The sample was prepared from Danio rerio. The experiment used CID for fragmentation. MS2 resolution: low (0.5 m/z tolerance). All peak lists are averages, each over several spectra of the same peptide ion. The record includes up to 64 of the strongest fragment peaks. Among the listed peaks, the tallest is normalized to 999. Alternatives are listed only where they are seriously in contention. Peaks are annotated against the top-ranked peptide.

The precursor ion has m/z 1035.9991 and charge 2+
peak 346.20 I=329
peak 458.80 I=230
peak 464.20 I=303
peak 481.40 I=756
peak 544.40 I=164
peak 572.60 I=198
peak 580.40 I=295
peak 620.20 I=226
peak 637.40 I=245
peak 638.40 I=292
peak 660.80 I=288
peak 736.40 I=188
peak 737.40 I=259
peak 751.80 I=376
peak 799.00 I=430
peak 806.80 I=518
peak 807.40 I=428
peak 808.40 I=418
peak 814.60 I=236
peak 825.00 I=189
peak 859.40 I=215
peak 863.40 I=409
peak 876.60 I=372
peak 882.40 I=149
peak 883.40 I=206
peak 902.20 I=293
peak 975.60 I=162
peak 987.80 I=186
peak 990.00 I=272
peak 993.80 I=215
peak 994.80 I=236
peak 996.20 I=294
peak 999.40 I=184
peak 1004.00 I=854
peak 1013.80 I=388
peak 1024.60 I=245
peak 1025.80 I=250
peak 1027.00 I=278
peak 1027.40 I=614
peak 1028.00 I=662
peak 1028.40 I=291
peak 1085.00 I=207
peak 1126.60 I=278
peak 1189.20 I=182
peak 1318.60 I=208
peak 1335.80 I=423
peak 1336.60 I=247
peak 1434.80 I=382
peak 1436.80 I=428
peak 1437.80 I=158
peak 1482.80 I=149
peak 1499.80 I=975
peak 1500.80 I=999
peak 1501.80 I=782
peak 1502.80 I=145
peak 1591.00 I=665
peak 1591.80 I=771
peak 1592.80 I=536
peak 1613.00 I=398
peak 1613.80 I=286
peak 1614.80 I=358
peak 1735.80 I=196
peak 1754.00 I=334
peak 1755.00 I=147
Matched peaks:
* 346.20 = b3
* 481.40 = y4
* 544.40 = a5
* 572.60 = b5
* 580.40 = y5
* 637.40 = y6
* 736.40 = y7
* 863.40 = y16^2+
* 883.40 = y8
* 1027.40 = p-H2O^2+
* 1126.60 = y11
* 1335.80 = b12
* 1434.80 = b13
* 1482.80 = y14-NH3
* 1499.80 = y14
* 1500.80 = y14 isotope
* 1591.00 = b15
* 1591.80 = b15 isotope
* 1613.00 = y15
* 1613.80 = y15 isotope
* 1754.00 = b16
* 1755.00 = b16 isotope
What it could be: {"DMVILPEM[Oxidation]VGSM[Oxidation]VGVYNGK": "99%"}
Modified residues: oxidation on M8 and oxidation on M12; Chemical formula: C89H147N21O29S3; Intensity explained: 41%; Order not shown by the fragments: D1-V3, P6-M8, V9-S11, N17-K19